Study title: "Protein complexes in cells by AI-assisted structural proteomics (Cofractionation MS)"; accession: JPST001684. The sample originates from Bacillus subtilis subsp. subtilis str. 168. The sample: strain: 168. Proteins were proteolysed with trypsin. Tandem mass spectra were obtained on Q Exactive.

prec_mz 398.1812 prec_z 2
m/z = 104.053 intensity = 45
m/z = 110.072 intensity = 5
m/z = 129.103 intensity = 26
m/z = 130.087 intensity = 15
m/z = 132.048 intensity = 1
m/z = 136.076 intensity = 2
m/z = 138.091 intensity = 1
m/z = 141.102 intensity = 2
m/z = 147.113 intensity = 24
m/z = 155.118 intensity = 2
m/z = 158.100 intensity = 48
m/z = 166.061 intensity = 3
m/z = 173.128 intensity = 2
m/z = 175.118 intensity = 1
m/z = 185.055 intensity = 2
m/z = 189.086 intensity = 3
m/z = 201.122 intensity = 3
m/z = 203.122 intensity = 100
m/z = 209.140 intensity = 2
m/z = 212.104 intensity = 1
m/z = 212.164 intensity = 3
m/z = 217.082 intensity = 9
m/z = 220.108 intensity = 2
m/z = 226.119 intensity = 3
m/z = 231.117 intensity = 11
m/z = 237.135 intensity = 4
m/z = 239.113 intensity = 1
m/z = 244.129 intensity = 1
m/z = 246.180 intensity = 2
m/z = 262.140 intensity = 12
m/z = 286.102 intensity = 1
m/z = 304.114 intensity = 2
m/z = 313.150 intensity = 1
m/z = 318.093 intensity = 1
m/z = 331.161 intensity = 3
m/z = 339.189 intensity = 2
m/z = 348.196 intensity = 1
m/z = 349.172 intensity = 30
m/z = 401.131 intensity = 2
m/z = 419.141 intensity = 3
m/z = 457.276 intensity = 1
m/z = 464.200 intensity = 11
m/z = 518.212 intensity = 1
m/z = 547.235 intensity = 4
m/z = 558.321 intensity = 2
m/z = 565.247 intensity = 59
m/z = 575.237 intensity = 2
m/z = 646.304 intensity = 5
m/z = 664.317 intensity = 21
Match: MVTDSDK
Confidence: secure, 99%
Modified residues: none
Calculated monoisotopic mass: 794.3480 Da
Share of listed intensity explained: 80%
Stretches of unproven order: none
Marked peaks: 147.113 = y1 | 262.140 = y2 | 349.172 = y3 | 464.200 = y4 | 565.247 = y5 | 664.317 = y6 | 231.117 = b2 | 129.103 = y1-H2O | 130.087 = y1-NH3 | 244.129 = y2-H2O | 331.161 = y3-H2O | 547.235 = y5-H2O | 646.304 = y6-H2O | 203.122 = a2 | 173.128 = int VT-CO | 189.086 = int TD-CO | 201.122 = int VT | 217.082 = int TD | 286.102 = int TDS-H2O | 304.114 = int TDS | 318.093 = int DSD | 419.141 = int TDSD | 104.053 = M immonium